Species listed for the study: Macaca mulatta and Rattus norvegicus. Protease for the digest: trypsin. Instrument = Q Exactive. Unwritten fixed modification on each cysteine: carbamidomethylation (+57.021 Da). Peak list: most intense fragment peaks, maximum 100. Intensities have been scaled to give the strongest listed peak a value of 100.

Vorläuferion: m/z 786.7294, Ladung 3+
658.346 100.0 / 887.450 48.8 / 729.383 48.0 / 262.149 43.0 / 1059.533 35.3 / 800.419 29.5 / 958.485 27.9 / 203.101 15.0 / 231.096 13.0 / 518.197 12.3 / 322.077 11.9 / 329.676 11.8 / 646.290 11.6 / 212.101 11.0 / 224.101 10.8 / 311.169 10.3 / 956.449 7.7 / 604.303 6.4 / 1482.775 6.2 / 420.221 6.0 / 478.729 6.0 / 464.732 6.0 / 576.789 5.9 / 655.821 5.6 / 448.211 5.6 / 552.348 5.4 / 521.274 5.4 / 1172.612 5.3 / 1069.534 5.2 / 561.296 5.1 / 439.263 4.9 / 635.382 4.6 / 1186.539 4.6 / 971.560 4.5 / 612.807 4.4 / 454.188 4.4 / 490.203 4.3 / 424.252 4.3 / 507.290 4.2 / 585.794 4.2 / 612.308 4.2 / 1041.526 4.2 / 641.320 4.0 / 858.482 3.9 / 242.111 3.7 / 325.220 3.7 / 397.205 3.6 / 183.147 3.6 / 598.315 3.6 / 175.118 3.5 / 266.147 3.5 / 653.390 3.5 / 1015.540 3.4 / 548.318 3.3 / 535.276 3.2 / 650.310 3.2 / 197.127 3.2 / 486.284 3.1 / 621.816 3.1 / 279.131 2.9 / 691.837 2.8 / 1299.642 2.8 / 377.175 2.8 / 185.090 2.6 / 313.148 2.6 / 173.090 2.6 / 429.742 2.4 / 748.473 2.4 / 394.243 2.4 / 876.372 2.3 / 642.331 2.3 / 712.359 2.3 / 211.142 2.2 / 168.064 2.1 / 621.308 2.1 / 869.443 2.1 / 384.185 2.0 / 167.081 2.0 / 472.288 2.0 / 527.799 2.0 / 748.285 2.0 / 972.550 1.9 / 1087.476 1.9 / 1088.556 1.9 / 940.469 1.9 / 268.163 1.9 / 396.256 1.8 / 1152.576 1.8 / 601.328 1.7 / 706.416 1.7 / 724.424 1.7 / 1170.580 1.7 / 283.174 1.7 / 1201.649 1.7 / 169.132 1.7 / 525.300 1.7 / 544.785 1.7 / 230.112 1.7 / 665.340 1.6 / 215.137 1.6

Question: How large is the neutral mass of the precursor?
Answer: Applying (m/z − 1.00728) × 3 yields 2357.166 Da.

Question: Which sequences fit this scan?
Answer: TEPGS[+79.9663]PVKPNVLTASAAPLADSR
Assignment confidence: 99%

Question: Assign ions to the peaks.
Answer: y6 = 658.35, y9 = 887.45, y7 = 729.38, y2 = 262.15, y11 = 1059.53, y8 = 800.42, y10 = 958.49, a2 = 203.10, b2 = 231.10, internal PGS[+79.9663]PV = 518.20, internal PGS[+79.9663] = 322.08, y6^2+ = 329.68, internal PGS[+79.9663]PVK = 646.29, internal PN = 212.10, internal PNV = 311.17, y15 = 1482.78, y4 = 448.21, y12 = 1172.61, y5 = 561.30, internal VKPN = 439.26, internal PVKPNV = 635.38, b11 = 1186.54, b5-H3PO4 = 454.19, internal PNVL = 424.25, y11-H2O = 1041.53, y6-NH3 = 641.32, internal PVK = 325.22, internal PLAD = 397.21, internal PL-CO = 183.15, y1 = 175.12, y21-H3PO4^2+ = 1015.54, b12^2+ = 650.31, internal PV = 197.13, b13-H2O^2+ = 691.84, y3 = 377.18, internal TA = 173.09, b8 = 876.37, y7-NH3 = 712.36, internal PL = 211.14, y9-H2O = 869.44, b7 = 748.29, b10 = 1087.48, b11-H3PO4 = 1088.56, y10-H2O = 940.47, b12-H3PO4^2+ = 601.33, b12-H3PO4 = 1201.65, internal PV-CO = 169.13, internal PNVLT = 525.30, b11-H3PO4^2+ = 544.79, internal ASA = 230.11, internal LT = 215.14

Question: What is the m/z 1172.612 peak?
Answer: The identity of the m/z 1172.612 peak is y12: the last 12 residues (LTASAAPLADSR), charge 1+.

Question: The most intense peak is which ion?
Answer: Assignment for m/z 658.346: y6, i.e. the last 6 residues (PLADSR), charge 1+.

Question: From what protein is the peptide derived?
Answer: Protein phosphatase 1 regulatory subunit (Ppp1r12c, A0A0G2K4R1, Rattus norvegicus), residues 504 to 526.